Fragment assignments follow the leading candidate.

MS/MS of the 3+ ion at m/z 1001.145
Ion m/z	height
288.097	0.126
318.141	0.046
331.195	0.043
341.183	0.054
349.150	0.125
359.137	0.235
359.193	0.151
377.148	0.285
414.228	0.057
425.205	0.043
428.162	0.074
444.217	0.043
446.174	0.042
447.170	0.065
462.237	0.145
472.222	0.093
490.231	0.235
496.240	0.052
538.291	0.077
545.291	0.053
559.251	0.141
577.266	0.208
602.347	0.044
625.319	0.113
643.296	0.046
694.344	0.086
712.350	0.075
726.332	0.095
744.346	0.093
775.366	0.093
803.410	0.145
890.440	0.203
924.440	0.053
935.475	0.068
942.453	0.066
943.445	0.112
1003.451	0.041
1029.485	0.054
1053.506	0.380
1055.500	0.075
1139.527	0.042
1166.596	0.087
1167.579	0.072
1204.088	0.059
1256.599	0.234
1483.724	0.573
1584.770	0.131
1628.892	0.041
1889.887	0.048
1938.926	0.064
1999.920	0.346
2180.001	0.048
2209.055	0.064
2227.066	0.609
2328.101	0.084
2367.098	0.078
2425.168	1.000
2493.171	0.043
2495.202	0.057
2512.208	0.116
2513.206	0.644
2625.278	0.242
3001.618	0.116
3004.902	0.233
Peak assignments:
ion	m/z
b_3-18	288.097
b_4-18	359.137
SSAI internal	359.193
b_4	377.148
PTPE internal	425.205
a_5	462.237
b_5-18	472.222
b_5	490.231
PTPEI internal	538.291
b_6-18	559.251
b_6	577.266
PTPEIS internal	625.319
PEISSE internal	643.296
b_8	775.366
y_7	803.410
y_8	890.440
y_9	1053.506
y_10	1166.596
y_22-18(2+)	1204.088
y_23(2+)	1256.599
y_13	1483.724
y_14	1584.770
y_20-18	2209.055
y_20	2227.066
y_21	2328.101
y_22	2425.168
y_23-17	2495.202
y_23	2512.208
y_24	2625.278
Match: MSSAISPTPEISSETPGYIYSSN[Deamidated]FHAVK - 80%
Observed mass: 3000.413 Da

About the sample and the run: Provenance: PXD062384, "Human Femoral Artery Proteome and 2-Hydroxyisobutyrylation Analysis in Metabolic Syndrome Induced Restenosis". Biological source: Homo sapiens. The enzyme used for digestion was trypsin. Instrument = timsTOF Pro. Processing: isotope clusters collapsed and converted to charge 1; other peaks left as measured.